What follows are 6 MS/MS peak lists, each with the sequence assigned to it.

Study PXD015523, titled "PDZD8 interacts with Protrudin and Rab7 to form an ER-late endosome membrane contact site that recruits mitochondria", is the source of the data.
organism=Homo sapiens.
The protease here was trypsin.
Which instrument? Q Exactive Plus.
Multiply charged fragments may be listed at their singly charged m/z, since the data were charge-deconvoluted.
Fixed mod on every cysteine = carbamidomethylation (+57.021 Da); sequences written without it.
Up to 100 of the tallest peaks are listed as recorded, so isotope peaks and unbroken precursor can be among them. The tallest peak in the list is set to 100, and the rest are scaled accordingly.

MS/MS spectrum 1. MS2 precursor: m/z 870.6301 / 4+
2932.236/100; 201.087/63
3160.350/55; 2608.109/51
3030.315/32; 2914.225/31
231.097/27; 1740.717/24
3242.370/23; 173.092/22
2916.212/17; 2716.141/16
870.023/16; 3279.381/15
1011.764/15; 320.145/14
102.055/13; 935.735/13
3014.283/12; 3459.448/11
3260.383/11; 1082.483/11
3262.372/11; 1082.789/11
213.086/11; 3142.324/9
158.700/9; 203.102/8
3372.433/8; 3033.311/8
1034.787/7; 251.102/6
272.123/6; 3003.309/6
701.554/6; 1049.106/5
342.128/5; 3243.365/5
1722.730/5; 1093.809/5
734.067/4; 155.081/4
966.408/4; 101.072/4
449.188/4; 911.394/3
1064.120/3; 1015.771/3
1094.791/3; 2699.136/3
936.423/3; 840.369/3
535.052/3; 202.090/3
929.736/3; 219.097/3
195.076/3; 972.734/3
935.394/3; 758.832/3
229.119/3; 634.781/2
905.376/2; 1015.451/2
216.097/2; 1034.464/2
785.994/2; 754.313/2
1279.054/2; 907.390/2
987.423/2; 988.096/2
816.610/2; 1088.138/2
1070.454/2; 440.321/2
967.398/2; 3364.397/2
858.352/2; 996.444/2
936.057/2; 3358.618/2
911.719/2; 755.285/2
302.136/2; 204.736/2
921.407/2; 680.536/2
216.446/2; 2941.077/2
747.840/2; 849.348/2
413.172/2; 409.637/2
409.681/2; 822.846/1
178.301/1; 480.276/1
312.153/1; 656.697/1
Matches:
* AEASSGDHPTDTEMKEEQKSNTAGSQSQVETEA, probability 0.90
Chemical formula: C137H219N41O63S | Share of listed intensity explained: 52% | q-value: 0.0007 | Protein match: Peptidyl-prolyl cis-trans isomerase FKBP4 (FKBP4, Q02790)
Matched peaks: 219.097 is y2; 320.145 is y3; 449.188 is y4; 3279.381 is y31; 1093.809 is y31(3+); 201.087 is b2; 272.123 is b3; 755.285 is b8; 935.394 is b27(3+); 2932.236 is b28; 3160.350 is b30; 302.136 is y3-H2O; 1082.483 is y20-H2O(2+); 3262.372 is y31-NH3; 2699.136 is b26-H2O; 2914.225 is b28-H2O; 3014.283 is b29-NH3; 3142.324 is b30-H2O; 3372.433 is b32-H2O; 173.092 is a2; 203.102 is int. TE-CO; 213.086 is int. TE-H2O; 216.097 is int. NT; 229.119 is int. VE; 231.097 is int. TE; 101.072 is imm(Q); 102.055 is imm(E); 202.090 is b2 iso1

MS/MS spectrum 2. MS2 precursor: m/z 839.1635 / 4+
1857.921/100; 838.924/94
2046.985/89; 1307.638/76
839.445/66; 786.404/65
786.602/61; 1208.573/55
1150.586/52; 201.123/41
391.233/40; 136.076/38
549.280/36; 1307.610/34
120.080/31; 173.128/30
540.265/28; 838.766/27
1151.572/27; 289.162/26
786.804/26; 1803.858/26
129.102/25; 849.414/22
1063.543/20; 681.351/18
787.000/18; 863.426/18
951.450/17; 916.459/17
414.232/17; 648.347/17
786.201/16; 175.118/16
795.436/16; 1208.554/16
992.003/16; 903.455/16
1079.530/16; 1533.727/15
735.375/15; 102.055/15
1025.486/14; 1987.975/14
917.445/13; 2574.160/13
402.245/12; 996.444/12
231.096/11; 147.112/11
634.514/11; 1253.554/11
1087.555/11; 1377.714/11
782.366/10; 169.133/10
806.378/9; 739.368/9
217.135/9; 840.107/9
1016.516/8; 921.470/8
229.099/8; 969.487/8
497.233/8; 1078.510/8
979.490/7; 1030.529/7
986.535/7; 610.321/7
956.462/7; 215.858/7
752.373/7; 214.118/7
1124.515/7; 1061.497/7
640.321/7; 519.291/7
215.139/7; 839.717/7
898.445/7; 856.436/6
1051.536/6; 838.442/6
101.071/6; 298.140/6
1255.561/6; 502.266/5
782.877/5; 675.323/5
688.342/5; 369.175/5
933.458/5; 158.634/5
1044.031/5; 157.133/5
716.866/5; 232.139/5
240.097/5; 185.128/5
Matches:
* HKGFAFVEYEVPEAAQLALEQM(ox)NSVM(ox)LGGR, probability 0.99
Chemical formula: C148H229N39O46S2 | Share of listed intensity explained: 34% | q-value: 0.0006 | Protein match: Poly(U)-binding-splicing factor PUF60 (PUF60, Q9UHX1)
Matched peaks: 175.118 is y1; 232.139 is y2; 289.162 is y3; 402.245 is y4; 549.280 is y5; 648.347 is y6; 735.375 is y7; 849.414 is y8; 996.444 is y9; 1124.515 is y10; 1253.554 is y11; 2046.985 is y19; 916.459 is b8; 1079.530 is b9; 540.265 is b9(2+); 1208.573 is b10; 1307.638 is b11; 1533.727 is b13; 1803.858 is b16; 1987.975 is b18; 898.445 is b8-H2O; 1051.536 is a9; 298.140 is int. PEA; 369.175 is int. PEAA; 497.233 is int. PEAAQ; 610.321 is int. PEAAQL; 101.071 is imm(Q); 102.055 is imm(E); 120.080 is imm(F); 136.076 is imm(Y)

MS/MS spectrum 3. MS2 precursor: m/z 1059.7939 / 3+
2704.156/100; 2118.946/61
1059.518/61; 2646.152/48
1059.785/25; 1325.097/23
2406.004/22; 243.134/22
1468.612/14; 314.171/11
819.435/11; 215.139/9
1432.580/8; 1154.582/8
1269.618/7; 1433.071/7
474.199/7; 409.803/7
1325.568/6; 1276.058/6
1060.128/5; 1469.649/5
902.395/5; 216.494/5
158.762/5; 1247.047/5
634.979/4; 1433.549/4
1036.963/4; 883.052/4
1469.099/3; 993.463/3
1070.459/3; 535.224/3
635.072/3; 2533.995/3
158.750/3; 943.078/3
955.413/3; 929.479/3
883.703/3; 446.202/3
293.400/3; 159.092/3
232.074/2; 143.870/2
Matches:
* LEACGPGSSCSSEEEKEADAYTPLWFEK, probability 0.90
Chemical formula: C136H201N33O51S2 | Share of listed intensity explained: 48% | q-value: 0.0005 | Protein match: Oxysterol-binding protein 2 (OSBP2, Q969R2)
Matched peaks: 819.435 is y6; 1154.582 is y9; 1269.618 is y10; 2406.004 is y20; 1247.047 is y21(2+); 2704.156 is y24; 1432.580 is y25(2+); 243.134 is b2; 314.171 is b3; 474.199 is b4; 1433.549 is b14-H2O; 1276.058 is b24-H2O(2+); 215.139 is a2; 446.202 is a4; 1059.785 is parent(3+); 232.074 is int. AC; 159.092 is imm(W); 1060.128 is parent(3+) iso1; 1433.071 is y25(2+) iso1

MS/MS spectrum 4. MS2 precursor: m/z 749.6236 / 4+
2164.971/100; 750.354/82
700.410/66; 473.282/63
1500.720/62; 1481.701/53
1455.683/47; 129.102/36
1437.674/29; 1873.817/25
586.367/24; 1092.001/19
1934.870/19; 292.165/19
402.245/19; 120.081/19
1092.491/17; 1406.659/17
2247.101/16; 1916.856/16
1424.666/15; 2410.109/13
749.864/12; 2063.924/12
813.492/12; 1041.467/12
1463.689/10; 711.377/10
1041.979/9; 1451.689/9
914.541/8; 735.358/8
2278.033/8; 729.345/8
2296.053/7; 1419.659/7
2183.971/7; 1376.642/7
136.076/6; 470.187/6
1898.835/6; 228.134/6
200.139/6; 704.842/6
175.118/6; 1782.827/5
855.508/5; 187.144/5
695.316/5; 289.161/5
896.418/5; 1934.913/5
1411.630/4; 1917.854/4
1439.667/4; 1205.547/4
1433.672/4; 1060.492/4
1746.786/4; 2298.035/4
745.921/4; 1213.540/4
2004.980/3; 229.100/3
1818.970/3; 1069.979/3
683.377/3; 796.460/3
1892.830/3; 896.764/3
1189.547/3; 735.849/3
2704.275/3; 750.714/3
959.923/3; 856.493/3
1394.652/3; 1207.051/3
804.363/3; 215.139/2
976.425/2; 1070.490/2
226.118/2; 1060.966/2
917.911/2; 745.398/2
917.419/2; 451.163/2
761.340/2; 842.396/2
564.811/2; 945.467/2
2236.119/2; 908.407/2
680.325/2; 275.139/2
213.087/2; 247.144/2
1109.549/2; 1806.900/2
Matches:
* YKPDEQPSLMPHHDASTFTINIALNR, probability 0.99
Chemical formula: C132H203N37O41S | Share of listed intensity explained: 46% | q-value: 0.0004 | Protein match: Procollagen-lysine,2-oxoglutarate 5-dioxygenase 1 (PLOD1, Q02809)
Matched peaks: 175.118 is y1; 289.161 is y2; 402.245 is y3; 473.282 is y4; 586.367 is y5; 700.410 is y6; 813.492 is y7; 914.541 is y8; 1806.900 is y16; 292.165 is b2; 761.340 is b6; 1189.547 is b10; 1746.786 is b15; 917.419 is b16(2+); 1934.870 is b17; 1041.467 is b18(2+); 1092.001 is b19(2+); 2296.053 is b20; 2410.109 is b21; 1205.547 is b21(2+); 683.377 is y6-NH3; 796.460 is y7-NH3; 1109.549 is y20-NH3(2+); 275.139 is b2-NH3; 908.407 is b16-H2O(2+); 1916.856 is b17-H2O; 2063.924 is b18-H2O; 2164.971 is b19-H2O; 2278.033 is b20-H2O; 187.144 is int. TI-CO; 200.139 is int. IN-CO; 213.087 is int. PD; 215.139 is int. TI; 226.118 is int. QP; 228.134 is int. IN; 229.100 is int. MP; 470.187 is int. PDEQ; 120.081 is imm(F); 136.076 is imm(Y); 1917.854 is b17-H2O iso1

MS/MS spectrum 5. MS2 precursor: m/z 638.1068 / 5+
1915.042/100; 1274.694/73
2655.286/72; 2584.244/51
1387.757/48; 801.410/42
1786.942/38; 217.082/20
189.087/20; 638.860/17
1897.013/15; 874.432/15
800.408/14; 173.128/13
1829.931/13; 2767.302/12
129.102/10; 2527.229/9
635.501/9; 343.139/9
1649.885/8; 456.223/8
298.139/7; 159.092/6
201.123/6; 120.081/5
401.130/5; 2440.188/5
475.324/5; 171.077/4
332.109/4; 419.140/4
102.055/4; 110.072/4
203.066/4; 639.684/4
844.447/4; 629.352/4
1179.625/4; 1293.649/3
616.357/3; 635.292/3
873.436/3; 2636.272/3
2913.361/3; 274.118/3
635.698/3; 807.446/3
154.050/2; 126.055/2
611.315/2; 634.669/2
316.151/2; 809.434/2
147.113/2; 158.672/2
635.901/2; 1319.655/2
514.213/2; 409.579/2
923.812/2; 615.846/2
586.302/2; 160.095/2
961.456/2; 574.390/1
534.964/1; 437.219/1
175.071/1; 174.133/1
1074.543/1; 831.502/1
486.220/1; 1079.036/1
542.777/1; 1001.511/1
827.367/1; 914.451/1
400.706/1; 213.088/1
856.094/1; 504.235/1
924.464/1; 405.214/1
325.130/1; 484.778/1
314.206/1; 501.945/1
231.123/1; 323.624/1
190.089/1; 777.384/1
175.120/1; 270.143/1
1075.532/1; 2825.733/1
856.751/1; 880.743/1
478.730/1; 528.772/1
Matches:
* SEDSIAGSGVEHSTPDTEPGKEESWVSIKK, probability 0.90
Chemical formula: C135H212N36O53 | Share of listed intensity explained: 38% | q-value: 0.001 | Protein match: A-kinase anchor protein 12 (AKAP12, Q02952)
Matched peaks: 147.113 is y1; 475.324 is y4; 574.390 is y5; 1387.757 is y12; 809.434 is y14(2+); 1829.931 is y16; 2440.188 is y22; 2527.229 is y23; 2584.244 is y24; 2655.286 is y25; 217.082 is b2; 332.109 is b3; 419.140 is b4; 129.102 is y1-H2O; 401.130 is b4-H2O; 514.213 is b5-H2O; 189.087 is a2; 298.139 is int. DSI-H2O; 316.151 is int. DSI; 102.055 is imm(E); 110.072 is imm(H); 159.092 is imm(W); 160.095 is imm(W) iso1; 190.089 is a2 iso1

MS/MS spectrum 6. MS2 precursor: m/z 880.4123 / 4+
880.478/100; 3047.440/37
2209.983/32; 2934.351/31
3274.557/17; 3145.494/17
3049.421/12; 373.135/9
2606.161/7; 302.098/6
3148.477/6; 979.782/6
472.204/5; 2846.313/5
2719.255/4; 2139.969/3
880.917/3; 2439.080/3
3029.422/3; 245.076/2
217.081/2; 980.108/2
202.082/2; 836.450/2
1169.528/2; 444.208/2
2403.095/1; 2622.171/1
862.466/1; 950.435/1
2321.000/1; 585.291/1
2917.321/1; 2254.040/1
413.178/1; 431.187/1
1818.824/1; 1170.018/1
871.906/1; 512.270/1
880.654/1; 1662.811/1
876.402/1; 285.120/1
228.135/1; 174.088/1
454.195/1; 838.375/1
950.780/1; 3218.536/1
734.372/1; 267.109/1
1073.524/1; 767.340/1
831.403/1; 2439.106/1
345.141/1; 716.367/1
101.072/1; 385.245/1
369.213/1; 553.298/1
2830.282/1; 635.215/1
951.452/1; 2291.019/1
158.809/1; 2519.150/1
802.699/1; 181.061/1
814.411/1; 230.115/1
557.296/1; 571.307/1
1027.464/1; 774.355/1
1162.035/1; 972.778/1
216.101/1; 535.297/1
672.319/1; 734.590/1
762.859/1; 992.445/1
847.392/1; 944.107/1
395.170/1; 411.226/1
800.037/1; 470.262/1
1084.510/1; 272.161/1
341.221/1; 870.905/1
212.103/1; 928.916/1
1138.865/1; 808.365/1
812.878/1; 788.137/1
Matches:
* DEGAVISQISDISNRDGHATDEEKLASTSCGQK, probability 0.90
Chemical formula: C141H232N44O59S | Share of listed intensity explained: 38% | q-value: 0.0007 | Protein match: Transforming acidic coiled-coil-containing protein 1 (TACC1, O75410)
Matched peaks: 767.340 is y7; 838.375 is y8; 951.452 is y9; 812.878 is y15(2+); 1818.824 is y17; 2291.019 is y21; 2519.150 is y23; 2606.161 is y24; 2719.255 is y25; 2934.351 is y27; 3047.440 is y28; 3274.557 is y31; 245.076 is b2; 302.098 is b3; 373.135 is b4; 472.204 is b5; 585.291 is b6; 672.319 is b7; 2830.282 is y26-NH3; 2917.321 is y27-NH3; 3029.422 is y28-H2O; 454.195 is b5-H2O; 870.905 is b17-NH3(2+); 217.081 is a2; 345.141 is a4; 444.208 is a5; 557.296 is a6; 174.088 is int. SN-CO; 202.082 is int. SN; 228.135 is int. GAV; 272.161 is int. LAS; 101.072 is imm(Q)